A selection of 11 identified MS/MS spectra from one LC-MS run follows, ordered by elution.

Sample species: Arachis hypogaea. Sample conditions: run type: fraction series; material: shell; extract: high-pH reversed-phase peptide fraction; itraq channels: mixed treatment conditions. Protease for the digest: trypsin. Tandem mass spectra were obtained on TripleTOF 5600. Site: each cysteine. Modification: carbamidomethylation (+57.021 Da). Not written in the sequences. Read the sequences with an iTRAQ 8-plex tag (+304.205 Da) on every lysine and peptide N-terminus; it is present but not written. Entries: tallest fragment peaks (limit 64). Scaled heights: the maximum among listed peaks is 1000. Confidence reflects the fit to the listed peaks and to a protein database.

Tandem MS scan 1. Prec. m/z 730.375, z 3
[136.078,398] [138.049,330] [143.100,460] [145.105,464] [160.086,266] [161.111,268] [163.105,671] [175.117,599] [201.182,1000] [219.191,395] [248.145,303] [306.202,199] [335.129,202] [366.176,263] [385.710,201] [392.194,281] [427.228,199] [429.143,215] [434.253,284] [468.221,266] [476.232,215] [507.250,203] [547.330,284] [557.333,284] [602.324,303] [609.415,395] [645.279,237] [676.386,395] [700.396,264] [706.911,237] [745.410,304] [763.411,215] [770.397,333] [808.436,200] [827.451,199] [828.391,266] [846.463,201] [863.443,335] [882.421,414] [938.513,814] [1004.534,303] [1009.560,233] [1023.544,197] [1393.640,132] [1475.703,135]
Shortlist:
  EIESTASSAAPAPAASPTAR (confidence 0.90)
Formula: C85[13C]7H153N26[15N]O34; Theoretical neutral mass: 2188.1278 Da; Matched intensity: 30%; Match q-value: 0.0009; Neutral mass: 2188.103 Da
Matched peaks: 175.117: y(1) | 385.710: y(8)(2+) | 427.228: y(4)-17 | 434.253: b(1) | 547.330: b(2) | 602.324: y(6) | 676.386: b(3) | 745.410: b(4)-18 | 763.411: b(4) | 846.463: b(5)-18 | 938.513: y(10) | 1004.534: b(7)-18 | 1009.560: y(11)

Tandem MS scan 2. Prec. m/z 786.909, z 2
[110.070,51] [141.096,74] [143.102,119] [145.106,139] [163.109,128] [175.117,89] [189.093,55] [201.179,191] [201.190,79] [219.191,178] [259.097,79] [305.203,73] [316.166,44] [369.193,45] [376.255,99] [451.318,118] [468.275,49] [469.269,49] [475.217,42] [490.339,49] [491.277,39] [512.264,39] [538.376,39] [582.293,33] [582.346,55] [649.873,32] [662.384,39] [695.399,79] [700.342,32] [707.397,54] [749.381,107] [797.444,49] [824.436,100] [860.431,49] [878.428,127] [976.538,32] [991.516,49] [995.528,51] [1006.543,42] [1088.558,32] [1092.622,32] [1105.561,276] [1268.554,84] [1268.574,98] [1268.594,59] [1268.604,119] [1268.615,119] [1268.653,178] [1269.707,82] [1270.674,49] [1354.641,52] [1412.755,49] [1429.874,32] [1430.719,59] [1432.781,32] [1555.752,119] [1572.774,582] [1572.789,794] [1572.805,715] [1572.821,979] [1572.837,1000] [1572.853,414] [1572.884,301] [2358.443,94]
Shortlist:
  YNLESTGESLR (confidence 0.90)
Formula: C60[13C]7H109N18[15N]O24; Theoretical neutral mass: 1571.8098 Da; Matched intensity: 21%; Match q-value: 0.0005; From protein: Uncharacterized protein (Ahy_A06g029933, A0A445CUM7); Neutral mass: 1571.803 Da
Matched peaks: 175.117: y(1) | 468.275: b(1) | 695.399: b(3) | 749.381: y(7) | 824.436: b(4) | 878.428: y(8) | 991.516: y(9) | 1105.561: y(10) | 1268.594: b(9)-17 | 1572.821: parent

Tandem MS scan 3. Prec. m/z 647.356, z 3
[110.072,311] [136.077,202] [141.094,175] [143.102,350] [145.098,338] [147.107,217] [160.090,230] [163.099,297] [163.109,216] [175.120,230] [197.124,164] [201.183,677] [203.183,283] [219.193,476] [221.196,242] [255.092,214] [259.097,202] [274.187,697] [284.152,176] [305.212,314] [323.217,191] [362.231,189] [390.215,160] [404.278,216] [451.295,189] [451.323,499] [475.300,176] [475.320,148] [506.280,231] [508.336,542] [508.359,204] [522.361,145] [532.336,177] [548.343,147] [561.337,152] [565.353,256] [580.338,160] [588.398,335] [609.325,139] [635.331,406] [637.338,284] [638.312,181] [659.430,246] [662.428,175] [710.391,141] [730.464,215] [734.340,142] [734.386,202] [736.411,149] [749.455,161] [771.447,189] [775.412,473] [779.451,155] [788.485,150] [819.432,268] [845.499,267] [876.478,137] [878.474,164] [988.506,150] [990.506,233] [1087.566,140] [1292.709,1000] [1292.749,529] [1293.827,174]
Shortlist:
  GSGMVTLNTSAINTGGR (confidence 0.90)
Formula: C72[13C]7H138N25[15N]O28S; Theoretical neutral mass: 1939.0100 Da; Matched intensity: 14%; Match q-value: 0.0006; From protein: Pre-mRNA-processing protein 40C (Ahy_B02g060886, A0A445AJH1); Neutral mass: 1939.046 Da
Matched peaks: 175.120: y(1) | 362.231: b(1) | 390.215: y(4) | 506.280: b(3) | 637.338: b(4) | 736.411: b(5) | 775.412: y(8) | 819.432: b(6)-18 | 876.478: y(9) | 990.506: y(10)

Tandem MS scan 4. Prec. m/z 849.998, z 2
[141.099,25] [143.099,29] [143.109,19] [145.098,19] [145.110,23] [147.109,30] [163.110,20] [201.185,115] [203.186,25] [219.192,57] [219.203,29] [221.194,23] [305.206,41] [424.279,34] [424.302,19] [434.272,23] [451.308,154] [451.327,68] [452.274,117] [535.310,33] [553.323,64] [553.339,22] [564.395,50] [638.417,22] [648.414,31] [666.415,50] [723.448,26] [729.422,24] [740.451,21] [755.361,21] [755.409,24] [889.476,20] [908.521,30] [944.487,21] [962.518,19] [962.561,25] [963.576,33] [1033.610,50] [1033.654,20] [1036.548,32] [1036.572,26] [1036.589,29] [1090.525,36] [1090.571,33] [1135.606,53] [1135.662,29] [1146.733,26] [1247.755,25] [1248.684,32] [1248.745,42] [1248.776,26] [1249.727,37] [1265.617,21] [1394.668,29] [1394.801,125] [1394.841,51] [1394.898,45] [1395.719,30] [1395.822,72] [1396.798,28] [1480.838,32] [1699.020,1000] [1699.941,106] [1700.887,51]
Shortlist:
  FTLGQGQVIK (confidence 0.99)
Formula: C64[13C]14H131N19[15N]2O20; Theoretical neutral mass: 1698.0290 Da; Matched intensity: 17%; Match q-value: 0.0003; Neutral mass: 1697.981 Da
Matched peaks: 424.279: a(1) | 452.274: b(1) | 535.310: b(2)-18 | 553.323: b(2) | 564.395: y(2) | 638.417: a(3) | 648.414: b(3)-18 | 666.415: b(3) | 723.448: b(4) | 908.521: b(6) | 1036.572: b(7) | 1135.662: b(8) | 1146.733: y(8) | 1247.755: y(9) | 1248.745: b(9)

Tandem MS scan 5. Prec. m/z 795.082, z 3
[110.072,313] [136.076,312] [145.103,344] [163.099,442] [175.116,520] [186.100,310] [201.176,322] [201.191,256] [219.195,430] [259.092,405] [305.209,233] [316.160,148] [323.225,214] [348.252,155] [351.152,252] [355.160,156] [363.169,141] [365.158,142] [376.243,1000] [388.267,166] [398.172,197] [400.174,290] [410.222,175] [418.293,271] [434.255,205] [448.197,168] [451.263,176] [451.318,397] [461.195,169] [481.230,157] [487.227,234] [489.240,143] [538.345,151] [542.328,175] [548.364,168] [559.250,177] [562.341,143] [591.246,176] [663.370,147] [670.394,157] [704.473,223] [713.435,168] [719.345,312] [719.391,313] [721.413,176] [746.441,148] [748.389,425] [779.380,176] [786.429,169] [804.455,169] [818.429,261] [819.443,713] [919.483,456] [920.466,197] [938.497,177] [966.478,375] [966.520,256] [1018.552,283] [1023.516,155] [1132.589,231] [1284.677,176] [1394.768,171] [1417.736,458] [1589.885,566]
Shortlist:
  APSMGAFPSTNVTVGTSLADR (confidence 0.90)
Formula: C95[13C]7H167N28[15N]O34S; Theoretical neutral mass: 2382.2156 Da; Matched intensity: 32%; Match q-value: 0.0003; Neutral mass: 2382.224 Da
Matched peaks: 175.116: y(1) | 305.209: cleaved tag | 348.252: a(1) | 376.243: b(1) | 542.328: b(3)-18 | 748.389: b(5) | 818.429: y(8) | 819.443: b(6) | 919.483: y(9) | 938.497: a(7) | 966.520: b(7) | 1018.552: y(10) | 1132.589: y(11) | 1417.736: y(14)

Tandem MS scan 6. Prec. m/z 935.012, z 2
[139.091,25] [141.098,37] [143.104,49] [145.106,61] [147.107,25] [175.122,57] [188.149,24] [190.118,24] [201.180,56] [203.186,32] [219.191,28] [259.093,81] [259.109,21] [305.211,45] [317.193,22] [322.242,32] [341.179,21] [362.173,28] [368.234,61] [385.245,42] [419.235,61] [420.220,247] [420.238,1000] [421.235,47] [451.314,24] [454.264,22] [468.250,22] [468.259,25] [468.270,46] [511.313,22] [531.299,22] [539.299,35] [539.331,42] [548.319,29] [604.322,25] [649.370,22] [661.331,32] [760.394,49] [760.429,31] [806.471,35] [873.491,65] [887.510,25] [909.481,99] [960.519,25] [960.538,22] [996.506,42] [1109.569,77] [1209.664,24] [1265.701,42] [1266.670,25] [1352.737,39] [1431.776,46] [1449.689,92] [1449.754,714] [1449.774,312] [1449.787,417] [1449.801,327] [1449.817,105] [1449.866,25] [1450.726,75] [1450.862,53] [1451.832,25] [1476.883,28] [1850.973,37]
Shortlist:
  DPSGVLSPYTYPLR (confidence 0.99)
Formula: C79[13C]7H133N20[15N]O25; Theoretical neutral mass: 1867.9987 Da; Matched intensity: 38%; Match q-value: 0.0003; Neutral mass: 1868.009 Da
Matched peaks: 175.122: y(1) | 305.211: cleaved tag | 362.173: int PYT | 368.234: y(3)-17 | 420.238: b(1) | 454.264: int PSGVL | 531.299: y(4)-17 | 548.319: y(4) | 604.322: b(3) | 649.370: y(5) | 760.429: b(5) | 873.491: b(6) | 909.481: y(7) | 960.538: b(7) | 996.506: y(8) | 1265.701: y(11) | 1352.737: y(12) | 1431.776: y(13)-18 | 1449.774: y(13)

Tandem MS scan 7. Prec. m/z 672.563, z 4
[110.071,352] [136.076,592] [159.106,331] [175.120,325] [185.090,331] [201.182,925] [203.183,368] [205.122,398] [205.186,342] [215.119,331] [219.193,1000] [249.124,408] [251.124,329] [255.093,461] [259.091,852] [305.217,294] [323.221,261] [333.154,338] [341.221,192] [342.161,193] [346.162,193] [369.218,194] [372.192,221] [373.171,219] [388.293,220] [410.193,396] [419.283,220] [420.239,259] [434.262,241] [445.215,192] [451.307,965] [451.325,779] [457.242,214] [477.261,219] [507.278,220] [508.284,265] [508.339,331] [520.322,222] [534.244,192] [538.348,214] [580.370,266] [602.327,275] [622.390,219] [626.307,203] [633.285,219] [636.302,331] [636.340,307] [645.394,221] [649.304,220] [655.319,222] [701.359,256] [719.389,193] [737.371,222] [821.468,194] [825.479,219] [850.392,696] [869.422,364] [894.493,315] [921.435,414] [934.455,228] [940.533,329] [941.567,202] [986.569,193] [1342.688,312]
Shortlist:
  SDEVDAVYTYASNVCEEK (confidence 0.90)
Formula: C101[13C]14H179N27[15N]2O42S; Theoretical neutral mass: 2686.2894 Da; Matched intensity: 14%; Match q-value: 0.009; From protein: MD-2-related lipid-recognition domain-containing protein (Ahy_A07g031627, A0A445C4H6); Neutral mass: 2686.223 Da
Matched peaks: 136.076: immonium Y | 451.325: y(1) | 507.278: b(2) | 580.370: y(2) | 636.302: b(3) | 869.422: y(4) | 921.435: b(6)

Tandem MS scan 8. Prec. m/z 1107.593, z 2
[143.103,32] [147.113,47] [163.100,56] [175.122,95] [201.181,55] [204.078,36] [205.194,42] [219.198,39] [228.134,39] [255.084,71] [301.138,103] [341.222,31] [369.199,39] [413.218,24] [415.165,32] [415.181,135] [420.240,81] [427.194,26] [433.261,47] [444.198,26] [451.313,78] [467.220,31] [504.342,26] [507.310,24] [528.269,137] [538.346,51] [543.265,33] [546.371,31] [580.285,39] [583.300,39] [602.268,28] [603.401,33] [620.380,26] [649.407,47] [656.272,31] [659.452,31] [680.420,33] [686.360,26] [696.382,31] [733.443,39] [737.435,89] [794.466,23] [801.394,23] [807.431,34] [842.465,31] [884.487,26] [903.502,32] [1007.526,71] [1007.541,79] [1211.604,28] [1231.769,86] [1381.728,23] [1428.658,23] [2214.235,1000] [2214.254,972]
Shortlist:
  DYIHVMDLADGHIAALR (confidence 0.90)
Formula: C91[13C]7H156N27[15N]O28S; Theoretical neutral mass: 2213.1570 Da; Matched intensity: 10%; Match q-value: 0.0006; Neutral mass: 2213.171 Da
Matched peaks: 175.122: y(1) | 420.240: b(1) | 583.300: b(2) | 680.420: y(6) | 696.382: b(3) | 737.435: y(7) | 807.431: y(15)-18(2+) | 1381.728: y(13)

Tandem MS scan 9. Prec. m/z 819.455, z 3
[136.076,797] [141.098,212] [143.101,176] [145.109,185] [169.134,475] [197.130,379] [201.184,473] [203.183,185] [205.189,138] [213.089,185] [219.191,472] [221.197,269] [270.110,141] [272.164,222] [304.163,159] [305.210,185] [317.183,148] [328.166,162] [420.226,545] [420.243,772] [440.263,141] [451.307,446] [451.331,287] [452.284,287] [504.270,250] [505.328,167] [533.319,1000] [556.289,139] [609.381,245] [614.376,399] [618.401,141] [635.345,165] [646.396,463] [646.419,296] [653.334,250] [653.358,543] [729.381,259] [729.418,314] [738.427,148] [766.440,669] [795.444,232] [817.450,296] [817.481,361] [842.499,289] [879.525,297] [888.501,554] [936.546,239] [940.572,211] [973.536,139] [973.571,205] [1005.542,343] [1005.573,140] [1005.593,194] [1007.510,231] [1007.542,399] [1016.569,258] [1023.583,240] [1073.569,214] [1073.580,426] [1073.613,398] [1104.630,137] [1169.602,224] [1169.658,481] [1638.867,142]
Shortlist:
  DLIGNAQGLTPVMLDYK (confidence 0.99)
Formula: C96[13C]14H182N26[15N]2O32S; Theoretical neutral mass: 2455.3606 Da; Matched intensity: 33%; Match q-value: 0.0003; From protein: Phosphoserine aminotransferase (Ahy_Scaffold1g107191, A0A444WUY4); Neutral mass: 2455.343 Da
Matched peaks: 136.076: immonium Y | 420.243: b(1) | 505.328: a(2) | 533.319: b(2) | 614.376: y(2) | 618.401: a(3) | 646.419: b(3) | 729.418: y(3) | 817.481: b(5) | 842.499: y(4) | 888.501: b(6) | 973.536: y(5) | 1016.569: b(7) | 1073.580: b(8) | 1169.658: y(7)

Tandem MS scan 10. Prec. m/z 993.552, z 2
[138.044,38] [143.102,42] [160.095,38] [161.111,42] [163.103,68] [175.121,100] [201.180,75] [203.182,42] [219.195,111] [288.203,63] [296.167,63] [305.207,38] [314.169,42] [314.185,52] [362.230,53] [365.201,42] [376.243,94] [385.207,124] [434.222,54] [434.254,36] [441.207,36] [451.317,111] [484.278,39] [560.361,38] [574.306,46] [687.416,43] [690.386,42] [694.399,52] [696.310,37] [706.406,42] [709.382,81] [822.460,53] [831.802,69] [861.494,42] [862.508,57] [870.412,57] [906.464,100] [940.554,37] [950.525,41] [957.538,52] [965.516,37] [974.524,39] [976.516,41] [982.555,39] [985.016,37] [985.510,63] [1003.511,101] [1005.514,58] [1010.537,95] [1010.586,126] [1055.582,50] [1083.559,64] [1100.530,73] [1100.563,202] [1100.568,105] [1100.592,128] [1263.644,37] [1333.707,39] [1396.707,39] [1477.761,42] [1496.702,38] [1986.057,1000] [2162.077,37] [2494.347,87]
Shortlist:
  GFAELSTDGQFLQLR (confidence 0.90)
Formula: C82[13C]7H140N23[15N]O27; Theoretical neutral mass: 1985.0525 Da; Matched intensity: 35%; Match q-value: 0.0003; From protein: Intermembrane lipid transfer protein VPS13-like C-terminal domain-containing protein (Ahy_Scaffold1g107046, A0A444WUE5); Neutral mass: 1985.089 Da
Matched peaks: 175.121: y(1) | 288.203: y(2) | 362.230: b(1) | 709.382: b(4) | 822.460: b(5) | 861.494: y(7) | 976.516: y(8) | 982.555: a(7) | 985.016: parent-17(2+) | 985.510: parent-17(2+) isotope | 1010.537: b(7) | 1477.761: y(13) | 1986.057: parent

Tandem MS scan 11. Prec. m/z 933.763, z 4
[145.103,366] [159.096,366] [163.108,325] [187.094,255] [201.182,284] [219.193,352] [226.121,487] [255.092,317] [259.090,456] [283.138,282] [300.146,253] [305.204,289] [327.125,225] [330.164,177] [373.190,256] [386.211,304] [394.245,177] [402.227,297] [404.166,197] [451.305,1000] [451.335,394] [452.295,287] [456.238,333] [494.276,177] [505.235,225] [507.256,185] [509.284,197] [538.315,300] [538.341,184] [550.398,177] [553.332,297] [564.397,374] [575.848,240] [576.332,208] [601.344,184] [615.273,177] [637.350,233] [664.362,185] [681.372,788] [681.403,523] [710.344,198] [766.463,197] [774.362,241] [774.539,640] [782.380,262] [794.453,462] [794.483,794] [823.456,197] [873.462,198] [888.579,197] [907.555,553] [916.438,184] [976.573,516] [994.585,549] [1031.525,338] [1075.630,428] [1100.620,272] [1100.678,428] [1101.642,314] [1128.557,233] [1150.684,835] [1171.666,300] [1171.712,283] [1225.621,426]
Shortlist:
  FTQILSVGIGGSALGPQFVAEALAPDNPLLK (confidence 0.90)
Formula: C158[13C]14H279N41[15N]2O48; Theoretical neutral mass: 3731.1123 Da; Matched intensity: 30%; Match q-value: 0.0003; Neutral mass: 3731.023 Da
Matched peaks: 373.190: int PQF | 553.332: b(2) | 564.397: y(2) | 664.362: b(3)-17 | 774.539: y(4) | 794.483: b(4) | 888.579: y(5) | 907.555: b(5) | 976.573: b(6)-18 | 994.585: b(6) | 1075.630: b(7)-18 | 1100.678: y(7) | 1150.684: b(8) | 1171.712: y(8)